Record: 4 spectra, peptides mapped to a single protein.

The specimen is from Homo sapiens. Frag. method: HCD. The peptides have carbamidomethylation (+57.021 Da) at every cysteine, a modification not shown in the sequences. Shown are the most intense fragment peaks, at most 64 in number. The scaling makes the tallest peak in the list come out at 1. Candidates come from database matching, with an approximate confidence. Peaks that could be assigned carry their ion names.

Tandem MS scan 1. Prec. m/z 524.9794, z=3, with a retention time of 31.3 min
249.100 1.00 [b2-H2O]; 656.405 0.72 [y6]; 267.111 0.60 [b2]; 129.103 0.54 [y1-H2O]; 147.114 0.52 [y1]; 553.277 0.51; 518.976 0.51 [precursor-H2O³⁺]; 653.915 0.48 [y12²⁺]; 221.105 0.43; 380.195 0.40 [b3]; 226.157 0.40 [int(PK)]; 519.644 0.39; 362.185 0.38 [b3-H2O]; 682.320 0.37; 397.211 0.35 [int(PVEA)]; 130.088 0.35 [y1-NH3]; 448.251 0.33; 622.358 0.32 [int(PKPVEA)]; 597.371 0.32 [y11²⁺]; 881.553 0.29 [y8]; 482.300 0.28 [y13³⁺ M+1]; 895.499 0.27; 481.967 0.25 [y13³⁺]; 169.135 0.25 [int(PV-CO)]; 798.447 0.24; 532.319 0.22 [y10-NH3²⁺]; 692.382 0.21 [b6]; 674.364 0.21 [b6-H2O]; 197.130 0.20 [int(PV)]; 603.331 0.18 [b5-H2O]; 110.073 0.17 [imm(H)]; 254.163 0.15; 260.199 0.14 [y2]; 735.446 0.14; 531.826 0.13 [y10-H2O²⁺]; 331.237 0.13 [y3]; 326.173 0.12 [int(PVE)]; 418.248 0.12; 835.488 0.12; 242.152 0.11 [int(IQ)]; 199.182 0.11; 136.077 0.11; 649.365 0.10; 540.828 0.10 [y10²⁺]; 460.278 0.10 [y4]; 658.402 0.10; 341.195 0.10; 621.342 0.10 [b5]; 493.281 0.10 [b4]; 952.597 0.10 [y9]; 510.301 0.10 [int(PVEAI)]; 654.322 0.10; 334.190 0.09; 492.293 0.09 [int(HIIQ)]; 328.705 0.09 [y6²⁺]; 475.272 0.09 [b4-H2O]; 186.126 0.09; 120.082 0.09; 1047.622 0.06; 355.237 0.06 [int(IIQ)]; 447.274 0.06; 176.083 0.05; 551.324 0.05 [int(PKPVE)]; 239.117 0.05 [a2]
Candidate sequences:
- EHIIQAPKPVEAIK	99%

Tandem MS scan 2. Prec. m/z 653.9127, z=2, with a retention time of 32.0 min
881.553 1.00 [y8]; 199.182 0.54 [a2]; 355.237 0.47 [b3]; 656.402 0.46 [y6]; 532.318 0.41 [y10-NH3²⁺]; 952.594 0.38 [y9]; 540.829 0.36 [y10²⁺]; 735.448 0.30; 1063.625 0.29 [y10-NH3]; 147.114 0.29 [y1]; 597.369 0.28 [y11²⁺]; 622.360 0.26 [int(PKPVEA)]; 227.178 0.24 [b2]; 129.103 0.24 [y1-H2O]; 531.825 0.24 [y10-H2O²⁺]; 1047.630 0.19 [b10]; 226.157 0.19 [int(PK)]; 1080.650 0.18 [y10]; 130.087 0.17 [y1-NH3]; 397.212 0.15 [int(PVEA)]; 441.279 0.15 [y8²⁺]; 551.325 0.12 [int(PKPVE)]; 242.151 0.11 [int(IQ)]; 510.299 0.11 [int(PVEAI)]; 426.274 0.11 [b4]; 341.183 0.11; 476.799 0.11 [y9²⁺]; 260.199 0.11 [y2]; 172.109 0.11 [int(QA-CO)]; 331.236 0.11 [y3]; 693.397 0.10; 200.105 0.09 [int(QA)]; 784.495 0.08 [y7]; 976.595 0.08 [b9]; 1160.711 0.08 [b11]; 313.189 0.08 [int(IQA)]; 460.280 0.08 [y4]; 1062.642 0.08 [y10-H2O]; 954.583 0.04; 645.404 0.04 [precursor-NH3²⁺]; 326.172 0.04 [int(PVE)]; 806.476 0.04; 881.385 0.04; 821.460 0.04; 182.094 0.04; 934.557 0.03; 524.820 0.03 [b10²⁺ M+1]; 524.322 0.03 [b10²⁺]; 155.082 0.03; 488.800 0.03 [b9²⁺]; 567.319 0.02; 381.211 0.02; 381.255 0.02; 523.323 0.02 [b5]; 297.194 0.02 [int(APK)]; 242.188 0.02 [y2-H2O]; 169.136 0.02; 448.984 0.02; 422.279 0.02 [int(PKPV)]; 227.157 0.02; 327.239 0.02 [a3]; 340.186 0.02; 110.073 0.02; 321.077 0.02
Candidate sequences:
- IIQAPKPVEAIK	99%

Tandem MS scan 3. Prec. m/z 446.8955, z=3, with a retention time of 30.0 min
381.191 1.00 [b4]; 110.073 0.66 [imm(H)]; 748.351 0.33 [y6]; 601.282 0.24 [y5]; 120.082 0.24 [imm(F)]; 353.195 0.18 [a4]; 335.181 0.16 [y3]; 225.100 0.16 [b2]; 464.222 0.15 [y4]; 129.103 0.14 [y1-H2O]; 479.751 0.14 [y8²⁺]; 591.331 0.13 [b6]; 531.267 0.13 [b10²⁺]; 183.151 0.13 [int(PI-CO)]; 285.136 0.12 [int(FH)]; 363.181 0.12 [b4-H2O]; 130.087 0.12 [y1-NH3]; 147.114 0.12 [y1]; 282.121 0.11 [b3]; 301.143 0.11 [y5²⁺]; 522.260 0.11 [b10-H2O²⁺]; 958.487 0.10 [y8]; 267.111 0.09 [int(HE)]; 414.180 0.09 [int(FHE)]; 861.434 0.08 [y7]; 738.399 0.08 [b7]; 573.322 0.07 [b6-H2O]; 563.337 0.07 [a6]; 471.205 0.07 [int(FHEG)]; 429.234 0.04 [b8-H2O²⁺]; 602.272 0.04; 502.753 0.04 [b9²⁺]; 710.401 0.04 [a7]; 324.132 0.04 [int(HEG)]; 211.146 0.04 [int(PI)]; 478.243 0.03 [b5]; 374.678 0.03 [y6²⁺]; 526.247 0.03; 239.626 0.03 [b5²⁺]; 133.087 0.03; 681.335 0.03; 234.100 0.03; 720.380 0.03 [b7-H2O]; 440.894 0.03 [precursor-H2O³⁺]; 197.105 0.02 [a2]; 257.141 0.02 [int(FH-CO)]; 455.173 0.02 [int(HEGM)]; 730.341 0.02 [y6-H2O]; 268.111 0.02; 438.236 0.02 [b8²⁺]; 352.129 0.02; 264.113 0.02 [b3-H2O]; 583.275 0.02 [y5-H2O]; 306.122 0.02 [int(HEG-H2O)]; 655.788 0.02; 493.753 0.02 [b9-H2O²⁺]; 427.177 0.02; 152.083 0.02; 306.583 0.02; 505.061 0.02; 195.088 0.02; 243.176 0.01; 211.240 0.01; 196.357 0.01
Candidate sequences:
- HSGVPIFHEGMK	99%

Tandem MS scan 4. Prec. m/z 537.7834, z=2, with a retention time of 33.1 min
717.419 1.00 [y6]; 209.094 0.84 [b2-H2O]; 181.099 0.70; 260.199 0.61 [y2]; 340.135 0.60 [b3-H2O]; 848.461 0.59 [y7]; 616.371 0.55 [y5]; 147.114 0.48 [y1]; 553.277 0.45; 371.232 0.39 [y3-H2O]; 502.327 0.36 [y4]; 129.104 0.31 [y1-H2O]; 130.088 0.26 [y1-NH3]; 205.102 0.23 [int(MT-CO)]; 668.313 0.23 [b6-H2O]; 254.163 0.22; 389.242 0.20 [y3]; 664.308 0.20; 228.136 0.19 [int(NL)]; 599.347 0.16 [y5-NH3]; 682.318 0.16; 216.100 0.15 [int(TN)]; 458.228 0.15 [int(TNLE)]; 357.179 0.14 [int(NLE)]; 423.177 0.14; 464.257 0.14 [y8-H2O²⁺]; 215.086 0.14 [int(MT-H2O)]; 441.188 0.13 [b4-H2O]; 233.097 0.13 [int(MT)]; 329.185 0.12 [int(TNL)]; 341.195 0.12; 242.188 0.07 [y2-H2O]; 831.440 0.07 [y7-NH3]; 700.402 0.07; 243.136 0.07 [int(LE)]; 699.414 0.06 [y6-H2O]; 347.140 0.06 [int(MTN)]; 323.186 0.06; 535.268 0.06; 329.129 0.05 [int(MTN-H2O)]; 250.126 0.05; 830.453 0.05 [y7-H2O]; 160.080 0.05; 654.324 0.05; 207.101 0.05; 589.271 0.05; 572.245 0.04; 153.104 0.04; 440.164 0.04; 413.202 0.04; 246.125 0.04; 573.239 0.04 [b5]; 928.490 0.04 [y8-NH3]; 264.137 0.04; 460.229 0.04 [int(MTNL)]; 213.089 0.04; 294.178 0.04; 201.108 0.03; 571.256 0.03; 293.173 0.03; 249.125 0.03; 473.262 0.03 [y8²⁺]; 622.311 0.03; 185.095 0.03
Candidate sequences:
- EPMTNLELK	99%

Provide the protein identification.
Cysteine and histidine-rich domain-containing protein 1 (CHORDC1, Q9UHD1).

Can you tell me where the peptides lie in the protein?
EHIIQAPKPVEAIK (94-107), IIQAPKPVEAIK (96-107), EPMTNLELK (113-121), HSGVPIFHEGMK (179-190).

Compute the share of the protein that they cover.
They cover 11% of the protein, 35 of its 332 residues.